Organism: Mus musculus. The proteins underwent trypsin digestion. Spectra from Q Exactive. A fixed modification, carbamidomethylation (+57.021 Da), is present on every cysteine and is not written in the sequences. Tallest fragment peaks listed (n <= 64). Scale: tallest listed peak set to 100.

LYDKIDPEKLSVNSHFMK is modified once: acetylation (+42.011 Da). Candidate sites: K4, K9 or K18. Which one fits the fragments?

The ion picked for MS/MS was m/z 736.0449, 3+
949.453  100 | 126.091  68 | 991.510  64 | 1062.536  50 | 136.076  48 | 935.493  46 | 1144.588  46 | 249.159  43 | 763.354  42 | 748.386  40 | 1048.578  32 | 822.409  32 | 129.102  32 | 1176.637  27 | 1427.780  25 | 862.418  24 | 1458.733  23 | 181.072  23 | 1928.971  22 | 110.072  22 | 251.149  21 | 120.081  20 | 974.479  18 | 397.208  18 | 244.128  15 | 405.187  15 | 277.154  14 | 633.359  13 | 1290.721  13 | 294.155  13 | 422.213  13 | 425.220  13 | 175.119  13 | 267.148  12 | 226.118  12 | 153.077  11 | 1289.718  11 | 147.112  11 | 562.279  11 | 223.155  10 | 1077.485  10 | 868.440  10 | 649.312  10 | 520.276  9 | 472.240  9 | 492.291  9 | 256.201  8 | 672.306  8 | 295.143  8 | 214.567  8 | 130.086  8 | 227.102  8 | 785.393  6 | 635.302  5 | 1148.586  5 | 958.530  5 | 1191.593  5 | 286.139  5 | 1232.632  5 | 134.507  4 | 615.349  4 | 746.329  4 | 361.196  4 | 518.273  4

The site is K9, that is, LYDKIDPEK[+42.0106]LSVNSHFMK. Ion evidence (b6 at 748.386, b8 at 974.479 and y12 at 1458.733) fits K9, not K4. The ions y8 at 949.453, y9 at 1062.536 and b9 at 1144.588 fit K9 and not K18.

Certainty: secure, 99%
Peak annotations:
* 949.453 = y8
* 126.091 = immonium K(ac)-NH3
* 1062.536 = y9
* 136.076 = immonium Y
* 1144.588 = b9
* 249.159 = a2
* 763.354 = y6
* 748.386 = b6
* 129.102 = y1-H2O
* 862.418 = y7
* 1458.733 = y12
* 1928.971 = b16
* 110.072 = immonium H
* 120.081 = immonium F
* 974.479 = b8
* 397.208 = int PEK[+42.0106]
* 244.128 = int DK
* 277.154 = b2
* 633.359 = b5
* 425.220 = y3
* 147.112 = y1
* 562.279 = y4
* 649.312 = y5
* 520.276 = b4
* 472.240 = int DKID
* 130.086 = y1-NH3
* 227.102 = int PE
* 1232.632 = y10
* 615.349 = b5-H2O
* 746.329 = y6-NH3